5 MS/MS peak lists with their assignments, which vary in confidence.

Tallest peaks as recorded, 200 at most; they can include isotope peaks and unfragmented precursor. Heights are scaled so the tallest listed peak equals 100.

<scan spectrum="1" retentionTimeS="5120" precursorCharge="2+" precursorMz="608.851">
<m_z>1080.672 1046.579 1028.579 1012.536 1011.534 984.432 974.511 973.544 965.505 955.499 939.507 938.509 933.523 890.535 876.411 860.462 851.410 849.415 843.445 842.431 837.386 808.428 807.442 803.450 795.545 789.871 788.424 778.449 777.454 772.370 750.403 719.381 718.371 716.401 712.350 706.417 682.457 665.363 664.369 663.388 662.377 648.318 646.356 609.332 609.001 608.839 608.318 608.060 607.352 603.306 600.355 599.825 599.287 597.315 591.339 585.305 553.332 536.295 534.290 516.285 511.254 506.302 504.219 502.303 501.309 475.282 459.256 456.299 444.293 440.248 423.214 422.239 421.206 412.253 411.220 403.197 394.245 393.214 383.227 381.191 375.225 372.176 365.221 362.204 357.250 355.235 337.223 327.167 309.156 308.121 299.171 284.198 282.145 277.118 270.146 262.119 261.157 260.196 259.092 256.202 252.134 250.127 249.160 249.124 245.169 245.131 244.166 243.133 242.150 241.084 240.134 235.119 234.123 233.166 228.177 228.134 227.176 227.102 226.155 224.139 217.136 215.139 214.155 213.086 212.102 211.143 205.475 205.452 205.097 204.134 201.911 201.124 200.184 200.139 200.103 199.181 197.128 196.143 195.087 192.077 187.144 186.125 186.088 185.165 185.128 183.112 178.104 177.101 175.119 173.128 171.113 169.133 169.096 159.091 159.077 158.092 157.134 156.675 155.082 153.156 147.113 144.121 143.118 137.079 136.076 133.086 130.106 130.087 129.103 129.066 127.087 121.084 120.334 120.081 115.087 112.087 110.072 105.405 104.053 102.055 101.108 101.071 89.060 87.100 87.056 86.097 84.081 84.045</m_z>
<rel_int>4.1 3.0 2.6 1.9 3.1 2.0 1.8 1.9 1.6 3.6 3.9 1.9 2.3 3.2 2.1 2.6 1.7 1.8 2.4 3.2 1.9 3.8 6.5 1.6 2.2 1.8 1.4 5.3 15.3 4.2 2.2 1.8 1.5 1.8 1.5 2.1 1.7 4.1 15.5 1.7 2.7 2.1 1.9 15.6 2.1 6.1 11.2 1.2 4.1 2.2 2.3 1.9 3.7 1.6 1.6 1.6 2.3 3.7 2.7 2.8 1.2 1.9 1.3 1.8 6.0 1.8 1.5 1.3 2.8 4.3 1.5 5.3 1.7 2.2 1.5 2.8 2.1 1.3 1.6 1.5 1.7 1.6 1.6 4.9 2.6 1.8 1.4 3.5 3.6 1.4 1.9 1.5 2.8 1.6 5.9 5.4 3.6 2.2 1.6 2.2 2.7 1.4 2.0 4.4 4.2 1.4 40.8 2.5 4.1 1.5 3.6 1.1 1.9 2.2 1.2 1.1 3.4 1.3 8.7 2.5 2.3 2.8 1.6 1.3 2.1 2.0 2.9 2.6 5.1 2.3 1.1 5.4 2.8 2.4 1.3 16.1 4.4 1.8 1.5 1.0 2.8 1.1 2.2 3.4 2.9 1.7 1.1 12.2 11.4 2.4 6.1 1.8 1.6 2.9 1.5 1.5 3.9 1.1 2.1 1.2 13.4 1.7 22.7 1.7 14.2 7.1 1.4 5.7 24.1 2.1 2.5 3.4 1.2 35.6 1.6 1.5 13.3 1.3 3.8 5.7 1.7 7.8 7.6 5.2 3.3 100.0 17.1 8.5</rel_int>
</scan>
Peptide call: GLSS(-h2o)LLYGSIPK
ID confidence: low
Other possibilities: GLS(-h2o)SLLYGSIPK, low
The peaks do not settle the modification site.
Explained peaks (first sequence): 147.113 [y1 +K], 244.166 [y2 +P], 357.250 [y3 +I], 501.309 [y5 +GS], 664.369 [y6 +Y], 777.454 [y7 +L], 890.535 [y8 +L], 1046.579 [y10 +SS(-h2o)], 171.113 [b2 +GL], 327.167 [b4 +SS(-h2o)], 440.248 [b5 +L], 553.332 [b6 +L], 716.401 [b7 +Y], 860.462 [b9 +GS], 973.544 [b10 +I], 129.103 [y1-H2O], 130.087 [y1-NH3], 226.155 [y2-H2O], 646.356 [y6-H2O], 1028.579 [y10-H2O], 240.134 [b3-H2O], 309.156 [b4-H2O], 422.239 [b5-H2O], 143.118 [a2], 299.171 [a4], 412.253 [a5], 173.128 [int LS-CO], 183.112 [int S(-h2o)L], 199.181 [int LL-CO], 201.124 [int LS], 211.143 [int IP], 227.176 [int LL], 252.134 [int LSS(-h2o)-H2O], 270.146 [int LSS(-h2o)], 383.227 [int LSS(-h2o)L], 421.206 [int LYGS], 84.081 [imm K-NH3], 86.097 [imm L/I], 101.108 [imm K], 136.076 [imm Y], 87.100 [imm L/I iso1], 130.106 [y1-H2O iso1], 137.079 [imm Y iso1], 144.121 [a2 iso1], 200.184 [int LL-CO iso1], 228.177 [int LL iso1], 245.169 [y2 iso1]

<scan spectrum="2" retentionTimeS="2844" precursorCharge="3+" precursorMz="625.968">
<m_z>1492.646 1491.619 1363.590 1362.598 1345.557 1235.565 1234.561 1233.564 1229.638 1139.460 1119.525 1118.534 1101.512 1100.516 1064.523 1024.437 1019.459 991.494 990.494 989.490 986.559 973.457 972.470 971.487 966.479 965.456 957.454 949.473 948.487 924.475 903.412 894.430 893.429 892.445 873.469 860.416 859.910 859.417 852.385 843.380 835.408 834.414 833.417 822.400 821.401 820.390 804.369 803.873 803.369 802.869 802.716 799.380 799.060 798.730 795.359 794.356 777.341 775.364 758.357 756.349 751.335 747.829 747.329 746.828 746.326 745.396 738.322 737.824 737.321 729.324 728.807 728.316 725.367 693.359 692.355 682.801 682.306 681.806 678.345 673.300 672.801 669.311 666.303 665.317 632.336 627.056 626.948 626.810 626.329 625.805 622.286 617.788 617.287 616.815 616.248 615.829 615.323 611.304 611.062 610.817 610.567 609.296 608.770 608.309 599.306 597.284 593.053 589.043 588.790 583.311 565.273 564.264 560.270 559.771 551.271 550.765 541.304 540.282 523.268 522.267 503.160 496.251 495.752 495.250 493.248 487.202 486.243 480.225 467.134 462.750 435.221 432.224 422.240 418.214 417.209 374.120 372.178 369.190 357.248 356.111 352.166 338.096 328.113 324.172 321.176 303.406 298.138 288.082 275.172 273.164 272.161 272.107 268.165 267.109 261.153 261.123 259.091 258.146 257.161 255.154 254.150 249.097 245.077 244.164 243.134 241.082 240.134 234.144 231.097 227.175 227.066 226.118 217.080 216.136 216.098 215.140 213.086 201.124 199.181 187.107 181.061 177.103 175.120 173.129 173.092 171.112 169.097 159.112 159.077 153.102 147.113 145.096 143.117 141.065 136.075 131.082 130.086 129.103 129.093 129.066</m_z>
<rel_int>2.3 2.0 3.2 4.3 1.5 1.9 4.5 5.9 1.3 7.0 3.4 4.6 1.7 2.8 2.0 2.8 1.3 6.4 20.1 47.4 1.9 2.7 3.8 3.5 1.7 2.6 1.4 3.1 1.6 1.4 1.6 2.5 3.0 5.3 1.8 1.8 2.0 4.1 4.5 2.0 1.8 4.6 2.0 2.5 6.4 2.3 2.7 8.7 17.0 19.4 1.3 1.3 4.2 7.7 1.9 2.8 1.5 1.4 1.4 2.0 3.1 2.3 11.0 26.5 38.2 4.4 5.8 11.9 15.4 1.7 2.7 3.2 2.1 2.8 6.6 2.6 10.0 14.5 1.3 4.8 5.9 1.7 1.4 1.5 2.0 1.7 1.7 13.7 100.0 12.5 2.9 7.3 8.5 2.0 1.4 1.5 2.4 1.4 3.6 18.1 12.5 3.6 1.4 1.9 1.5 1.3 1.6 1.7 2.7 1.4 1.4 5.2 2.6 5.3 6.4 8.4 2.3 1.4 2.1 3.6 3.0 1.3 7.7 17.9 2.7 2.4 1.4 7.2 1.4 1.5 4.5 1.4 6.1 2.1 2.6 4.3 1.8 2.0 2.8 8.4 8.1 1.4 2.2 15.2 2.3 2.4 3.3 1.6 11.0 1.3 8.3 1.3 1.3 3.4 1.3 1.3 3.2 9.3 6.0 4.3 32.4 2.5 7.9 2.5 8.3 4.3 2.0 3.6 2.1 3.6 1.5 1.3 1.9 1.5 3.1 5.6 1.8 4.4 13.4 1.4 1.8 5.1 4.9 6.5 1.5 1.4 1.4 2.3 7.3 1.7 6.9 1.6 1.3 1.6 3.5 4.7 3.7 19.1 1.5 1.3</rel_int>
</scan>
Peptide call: no confident match

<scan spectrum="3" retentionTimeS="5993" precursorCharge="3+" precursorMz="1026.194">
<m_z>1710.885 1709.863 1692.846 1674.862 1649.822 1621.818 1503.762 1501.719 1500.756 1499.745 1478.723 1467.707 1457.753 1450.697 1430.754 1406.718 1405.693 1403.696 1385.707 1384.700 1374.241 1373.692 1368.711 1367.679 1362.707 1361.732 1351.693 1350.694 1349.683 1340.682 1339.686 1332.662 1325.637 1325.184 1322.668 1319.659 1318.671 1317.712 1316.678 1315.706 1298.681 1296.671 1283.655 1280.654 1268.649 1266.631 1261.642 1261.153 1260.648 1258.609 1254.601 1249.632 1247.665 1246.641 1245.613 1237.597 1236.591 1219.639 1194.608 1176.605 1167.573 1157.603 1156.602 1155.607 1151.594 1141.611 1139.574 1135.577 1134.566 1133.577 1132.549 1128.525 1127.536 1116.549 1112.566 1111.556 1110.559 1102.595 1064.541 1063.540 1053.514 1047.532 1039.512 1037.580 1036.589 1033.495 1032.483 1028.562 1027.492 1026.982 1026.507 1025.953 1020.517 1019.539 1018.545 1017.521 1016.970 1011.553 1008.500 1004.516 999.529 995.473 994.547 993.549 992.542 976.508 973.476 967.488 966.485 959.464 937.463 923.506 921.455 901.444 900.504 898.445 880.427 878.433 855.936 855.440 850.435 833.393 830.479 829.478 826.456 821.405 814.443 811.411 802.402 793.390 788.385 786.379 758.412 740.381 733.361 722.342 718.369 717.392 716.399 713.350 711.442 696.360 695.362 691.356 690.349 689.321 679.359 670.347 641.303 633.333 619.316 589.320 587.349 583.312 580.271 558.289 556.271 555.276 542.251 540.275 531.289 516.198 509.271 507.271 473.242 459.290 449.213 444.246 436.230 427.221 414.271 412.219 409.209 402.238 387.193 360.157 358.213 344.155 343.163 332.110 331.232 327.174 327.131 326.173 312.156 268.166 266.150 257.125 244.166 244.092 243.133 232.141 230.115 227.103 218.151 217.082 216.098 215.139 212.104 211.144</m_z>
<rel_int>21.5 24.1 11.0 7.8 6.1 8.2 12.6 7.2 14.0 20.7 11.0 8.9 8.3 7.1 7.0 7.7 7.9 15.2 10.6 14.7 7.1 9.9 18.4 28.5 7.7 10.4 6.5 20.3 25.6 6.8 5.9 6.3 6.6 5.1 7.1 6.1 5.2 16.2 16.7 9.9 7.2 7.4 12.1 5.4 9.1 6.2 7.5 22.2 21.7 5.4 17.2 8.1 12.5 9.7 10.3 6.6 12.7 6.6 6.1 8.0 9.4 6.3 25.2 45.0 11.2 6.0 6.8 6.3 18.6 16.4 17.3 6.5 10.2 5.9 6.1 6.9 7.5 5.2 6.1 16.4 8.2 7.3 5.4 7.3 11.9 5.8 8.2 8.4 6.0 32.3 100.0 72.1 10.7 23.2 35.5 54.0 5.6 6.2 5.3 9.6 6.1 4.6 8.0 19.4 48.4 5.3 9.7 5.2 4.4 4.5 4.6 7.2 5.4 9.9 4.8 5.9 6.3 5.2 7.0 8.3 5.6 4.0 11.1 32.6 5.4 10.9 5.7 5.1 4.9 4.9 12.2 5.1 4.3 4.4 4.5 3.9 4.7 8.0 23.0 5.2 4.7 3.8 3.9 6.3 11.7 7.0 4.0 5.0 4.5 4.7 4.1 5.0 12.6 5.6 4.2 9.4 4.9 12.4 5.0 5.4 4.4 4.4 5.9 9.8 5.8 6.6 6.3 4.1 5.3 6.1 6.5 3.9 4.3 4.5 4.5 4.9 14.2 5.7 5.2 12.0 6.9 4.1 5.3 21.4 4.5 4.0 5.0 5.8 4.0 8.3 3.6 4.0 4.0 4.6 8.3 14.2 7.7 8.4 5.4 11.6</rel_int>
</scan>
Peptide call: SEDPLFVLEHSLPIDTQYYLEQQLAK
ID confidence: high
Other possibilities: none close
Monoisotopic mass: 3075.5441 Da
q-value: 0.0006
Explained peaks: 218.151 [y2 +AK], 331.232 [y3 +L], 459.290 [y4 +Q], 587.349 [y5 +Q], 716.399 [y6 +E], 829.478 [y7 +L], 992.542 [y8 +Y], 1155.607 [y9 +Y], 1283.655 [y10 +Q], 1384.700 [y11 +T], 1499.745 [y12 +D], 1709.863 [y14 +PI], 855.440 [y14 2+], 1194.608 [y20 2+], 1430.754 [y24 2+], 217.082 [b2 +SE], 332.110 [b3 +D], 542.251 [b5 +PL], 689.321 [b6 +F], 788.385 [b7 +V], 1167.573 [b10 +LEH], 1254.601 [b11 +S], 1367.679 [b12 +L], 1692.846 [b15 +PID], 1245.613 [b21 2+], 1373.692 [b23 2+ +QQ], 1266.631 [y10-NH3], 633.333 [y10-H2O 2+], 1315.706 [y22-H2O 2+], 1236.591 [b11-H2O], 1349.683 [b12-H2O], 1674.862 [b15-H2O], 1139.574 [a10], 1339.686 [a12], 1020.517 [precursor-NH3 3+], 326.173 [int DPL], 358.213 [int PLF], 427.221 [int PIDT], 473.242 [int DPLF], 555.276 [int PIDTQ], 327.174 [int DPL iso1], 830.479 [y7 iso1], 855.936 [y14 2+ iso1], 993.549 [y8 iso1], 994.547 [y8 iso2], 1156.602 [y9 iso1], 1157.603 [y9 iso2], 1237.597 [b11-H2O iso1], 1340.682 [a12 iso1], 1350.694 [b12-H2O iso1], 1351.693 [b12-H2O iso2], 1385.707 [y11 iso1], 1500.756 [y12 iso1]

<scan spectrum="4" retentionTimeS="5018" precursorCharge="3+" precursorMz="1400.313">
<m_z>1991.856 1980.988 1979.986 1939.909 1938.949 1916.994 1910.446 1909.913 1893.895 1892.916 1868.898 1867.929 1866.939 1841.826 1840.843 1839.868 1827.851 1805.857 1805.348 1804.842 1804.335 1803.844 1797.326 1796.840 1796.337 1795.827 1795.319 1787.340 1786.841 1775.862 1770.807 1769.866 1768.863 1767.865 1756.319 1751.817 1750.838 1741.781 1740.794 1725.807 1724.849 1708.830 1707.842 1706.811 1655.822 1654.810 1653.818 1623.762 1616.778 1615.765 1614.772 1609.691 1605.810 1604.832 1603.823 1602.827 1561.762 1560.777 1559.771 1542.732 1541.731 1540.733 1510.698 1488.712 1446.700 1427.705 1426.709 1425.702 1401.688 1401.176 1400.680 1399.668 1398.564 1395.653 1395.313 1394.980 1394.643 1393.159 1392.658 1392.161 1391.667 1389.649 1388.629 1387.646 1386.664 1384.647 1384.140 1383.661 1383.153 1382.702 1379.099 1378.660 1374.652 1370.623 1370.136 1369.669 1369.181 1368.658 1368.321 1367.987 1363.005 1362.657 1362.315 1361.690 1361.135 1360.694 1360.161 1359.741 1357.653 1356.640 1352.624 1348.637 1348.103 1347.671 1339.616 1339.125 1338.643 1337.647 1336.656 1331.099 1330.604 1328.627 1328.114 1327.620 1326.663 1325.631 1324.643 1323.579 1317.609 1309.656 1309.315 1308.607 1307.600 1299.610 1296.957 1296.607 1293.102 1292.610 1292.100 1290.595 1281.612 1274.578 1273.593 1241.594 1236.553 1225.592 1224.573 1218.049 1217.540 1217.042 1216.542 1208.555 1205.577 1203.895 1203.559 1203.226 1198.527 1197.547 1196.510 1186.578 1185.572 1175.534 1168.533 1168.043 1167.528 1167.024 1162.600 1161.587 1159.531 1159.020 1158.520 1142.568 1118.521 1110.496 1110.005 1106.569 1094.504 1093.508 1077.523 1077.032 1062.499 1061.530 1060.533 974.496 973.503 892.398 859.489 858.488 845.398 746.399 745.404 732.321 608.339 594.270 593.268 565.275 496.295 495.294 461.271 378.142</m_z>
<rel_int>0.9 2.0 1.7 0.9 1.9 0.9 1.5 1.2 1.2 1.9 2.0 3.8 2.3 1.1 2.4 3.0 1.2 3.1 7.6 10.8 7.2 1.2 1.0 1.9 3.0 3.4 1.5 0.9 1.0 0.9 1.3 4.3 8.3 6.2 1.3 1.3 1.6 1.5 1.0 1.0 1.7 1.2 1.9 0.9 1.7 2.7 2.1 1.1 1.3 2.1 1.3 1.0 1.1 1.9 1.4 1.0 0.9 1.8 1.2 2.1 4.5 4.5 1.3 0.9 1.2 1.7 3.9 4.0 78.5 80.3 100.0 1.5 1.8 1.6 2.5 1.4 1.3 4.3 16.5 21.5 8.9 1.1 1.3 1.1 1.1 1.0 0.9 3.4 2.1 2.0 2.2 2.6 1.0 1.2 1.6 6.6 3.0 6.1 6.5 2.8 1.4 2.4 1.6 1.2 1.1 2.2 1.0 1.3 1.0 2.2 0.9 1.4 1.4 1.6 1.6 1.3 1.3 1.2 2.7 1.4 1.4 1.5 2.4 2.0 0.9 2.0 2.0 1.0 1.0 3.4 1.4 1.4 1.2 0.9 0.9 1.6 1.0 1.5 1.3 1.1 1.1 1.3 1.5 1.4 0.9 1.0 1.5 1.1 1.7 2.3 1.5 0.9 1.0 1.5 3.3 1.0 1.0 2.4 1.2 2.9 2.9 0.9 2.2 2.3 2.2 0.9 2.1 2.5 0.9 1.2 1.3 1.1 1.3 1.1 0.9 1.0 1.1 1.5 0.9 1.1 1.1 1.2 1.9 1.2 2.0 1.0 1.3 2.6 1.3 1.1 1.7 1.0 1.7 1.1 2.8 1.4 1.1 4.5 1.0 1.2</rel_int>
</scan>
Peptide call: S(ph)KSPLPPEEEAKDEEEDQTLVNLDTYTSDLHFQVSK
ID confidence: low
Other possibilities: SKS(ph)PLPPEEEAKDEEEDQTLVNLDTYTSDLHFQVSK, low
The peaks do not settle the modification site.
Explained peaks (first sequence): 461.271 [y4], 608.339 [y5 +F], 745.404 [y6 +H], 858.488 [y7 +L], 973.503 [y8 +D], 1060.533 [y9 +S], 1161.587 [y10 +T], 1324.643 [y11 +Y], 1425.702 [y12 +T], 1540.733 [y13 +D], 1653.818 [y14 +L], 1767.865 [y15 +N], 1866.939 [y16 +V], 1979.986 [y17 +L], 1706.811 [y29 2+], 1803.844 [y31 2+ +PP], 593.268 [b5], 1167.024 [b20 2+], 1216.542 [b21 2+ +V], 1387.646 [b24 2+ +NLD], 1750.838 [y15-NH3], 1795.319 [y31-NH3 2+], 495.294 [b5-H3PO4], 1224.573 [b22-H3PO4 2+], 1338.643 [b24-H3PO4 2+], 1379.099 [b24-NH3 2+], 1510.698 [b26-H2O 2+], 565.275 [a5], 1394.643 [precursor-NH3 3+], 496.295 [b5-H3PO4 iso1], 594.270 [b5 iso1], 859.489 [y7 iso1], 1061.530 [y9 iso1], 1162.600 [y10 iso1], 1167.528 [b20 2+ iso1], 1217.042 [b21 2+ iso1], 1217.540 [b21 2+ iso2], 1218.049 [b21 2+ iso3], 1394.980 [precursor-NH3 3+ iso1], 1395.313 [precursor-NH3 3+ iso2], 1395.653 [precursor-NH3 3+ iso3], 1426.709 [y12 iso1], 1427.705 [y12 iso2], 1541.731 [y13 iso1], 1542.732 [y13 iso2], 1654.810 [y14 iso1], 1655.822 [y14 iso2], 1768.863 [y15 iso1], 1769.866 [y15 iso2], 1795.827 [y31-NH3 2+ iso1], 1796.337 [y31-NH3 2+ iso2], 1796.840 [y31-NH3 2+ iso3], 1867.929 [y16 iso1], 1980.988 [y17 iso1]

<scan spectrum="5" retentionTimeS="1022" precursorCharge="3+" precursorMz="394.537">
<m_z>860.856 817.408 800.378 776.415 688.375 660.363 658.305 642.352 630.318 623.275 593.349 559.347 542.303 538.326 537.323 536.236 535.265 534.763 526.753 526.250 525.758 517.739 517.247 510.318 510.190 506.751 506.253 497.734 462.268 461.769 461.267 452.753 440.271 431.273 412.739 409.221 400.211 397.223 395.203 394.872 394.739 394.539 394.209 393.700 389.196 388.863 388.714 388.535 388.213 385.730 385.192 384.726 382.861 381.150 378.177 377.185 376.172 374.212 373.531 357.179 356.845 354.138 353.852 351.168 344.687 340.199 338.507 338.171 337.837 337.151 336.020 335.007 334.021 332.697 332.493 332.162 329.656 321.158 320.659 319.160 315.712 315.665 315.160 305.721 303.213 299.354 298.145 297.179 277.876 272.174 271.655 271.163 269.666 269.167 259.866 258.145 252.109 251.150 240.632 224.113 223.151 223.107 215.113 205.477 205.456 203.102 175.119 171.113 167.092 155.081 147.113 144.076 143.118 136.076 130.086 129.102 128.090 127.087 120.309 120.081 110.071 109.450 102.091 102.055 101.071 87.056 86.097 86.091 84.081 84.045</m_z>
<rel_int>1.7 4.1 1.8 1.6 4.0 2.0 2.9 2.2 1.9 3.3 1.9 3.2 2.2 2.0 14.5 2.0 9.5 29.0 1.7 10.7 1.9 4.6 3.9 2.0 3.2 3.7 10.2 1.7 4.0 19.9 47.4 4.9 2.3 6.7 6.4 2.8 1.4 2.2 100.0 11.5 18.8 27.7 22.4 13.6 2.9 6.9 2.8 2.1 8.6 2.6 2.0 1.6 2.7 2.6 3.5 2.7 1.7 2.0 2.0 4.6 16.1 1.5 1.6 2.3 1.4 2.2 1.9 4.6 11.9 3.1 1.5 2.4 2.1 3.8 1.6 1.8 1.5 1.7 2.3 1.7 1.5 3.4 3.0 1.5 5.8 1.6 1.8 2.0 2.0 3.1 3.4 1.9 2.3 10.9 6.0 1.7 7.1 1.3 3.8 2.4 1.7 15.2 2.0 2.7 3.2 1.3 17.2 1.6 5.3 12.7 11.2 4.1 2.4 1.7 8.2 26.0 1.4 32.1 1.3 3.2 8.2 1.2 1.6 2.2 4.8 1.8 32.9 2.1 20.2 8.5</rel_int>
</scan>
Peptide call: LGH(cam)EEQQKR
ID confidence: medium
Other possibilities: none close
Explained peaks: 175.119 [y1 +R], 303.213 [y2 +K], 431.273 [y3 +Q], 688.375 [y5 +EQ], 344.687 [y5 2+], 817.408 [y6 +E], 506.253 [y7 2+ +H(cam)], 337.837 [y7 3+], 534.763 [y8 2+ +G], 356.845 [y8 3+], 171.113 [b2 +LG], 623.275 [b5 +H(cam)EE], 376.172 [b6 2+ +Q], 542.303 [y4-NH3], 271.655 [y4-NH3 2+], 400.211 [y6-H2O 2+], 497.734 [y7-NH3 2+], 525.758 [y8-H2O 2+], 526.250 [y8-NH3 2+], 143.118 [a2], 388.535 [precursor-H2O 3+], 388.863 [precursor-NH3 3+], 394.539 [precursor 3+], 381.150 [int GH(cam)E], 510.190 [int GH(cam)EE], 84.045 [imm E-H2O], 84.081 [imm K-NH3], 86.097 [imm L/I], 101.071 [imm Q], 102.055 [imm E], 110.071 [imm H], 338.171 [y7 3+ iso1], 338.507 [y7 3+ iso2], 357.179 [y8 3+ iso1], 389.196 [precursor-NH3 3+ iso1], 394.872 [precursor 3+ iso1], 506.751 [y7 2+ iso1], 526.753 [y8-NH3 2+ iso1], 535.265 [y8 2+ iso1]

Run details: The sample material stems from Homo sapiens. Proteins were subjected to digestion with trypsin. Fragmentation by HCD; spectra measured on Q Exactive HF.